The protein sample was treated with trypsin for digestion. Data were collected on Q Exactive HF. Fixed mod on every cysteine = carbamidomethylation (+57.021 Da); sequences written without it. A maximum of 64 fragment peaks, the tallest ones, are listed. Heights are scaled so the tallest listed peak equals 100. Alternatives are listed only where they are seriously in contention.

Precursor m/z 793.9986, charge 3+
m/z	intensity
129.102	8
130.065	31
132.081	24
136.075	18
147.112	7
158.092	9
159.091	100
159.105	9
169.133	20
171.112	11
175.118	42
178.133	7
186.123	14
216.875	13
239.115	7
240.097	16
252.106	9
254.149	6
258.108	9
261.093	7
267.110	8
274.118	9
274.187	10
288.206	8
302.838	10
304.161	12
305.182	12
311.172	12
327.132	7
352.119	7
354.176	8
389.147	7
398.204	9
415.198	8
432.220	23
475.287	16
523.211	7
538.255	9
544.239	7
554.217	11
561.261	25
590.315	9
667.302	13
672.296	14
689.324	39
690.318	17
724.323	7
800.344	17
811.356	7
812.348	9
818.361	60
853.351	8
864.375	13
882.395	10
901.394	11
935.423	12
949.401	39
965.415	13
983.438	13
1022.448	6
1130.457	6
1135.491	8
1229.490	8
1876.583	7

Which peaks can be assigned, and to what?
175.118 (y1 +R), 304.161 (y2 +E), 432.220 (y3 +Q), 561.261 (y4 +E), 689.324 (y5 +Q), 818.361 (y6 +E), 949.401 (y7 +M), 1135.491 (y8 +W), 171.112 (b2 +IG), 538.255 (b5 +ETH), 667.302 (b6 +E), 724.323 (b7 +G), 811.356 (b8 +S), 882.395 (b9 +A), 983.438 (b10 +T), 158.092 (y1-NH3), 415.198 (y3-NH3), 544.239 (y4-NH3), 672.296 (y5-NH3), 800.344 (y6-H2O), 864.375 (b9-H2O), 239.115 (int. TH), 240.097 (int. EQ-H2O), 258.108 (int. EQ), 267.110 (int. HE), 389.147 (int. MEQ), 159.091 (imm. W)

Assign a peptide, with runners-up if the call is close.
IGETHEGSATM[Oxidation]DWMEQEQER (high)

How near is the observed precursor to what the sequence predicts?
Computed m/z 793.9987, giving -0.2 ppm error.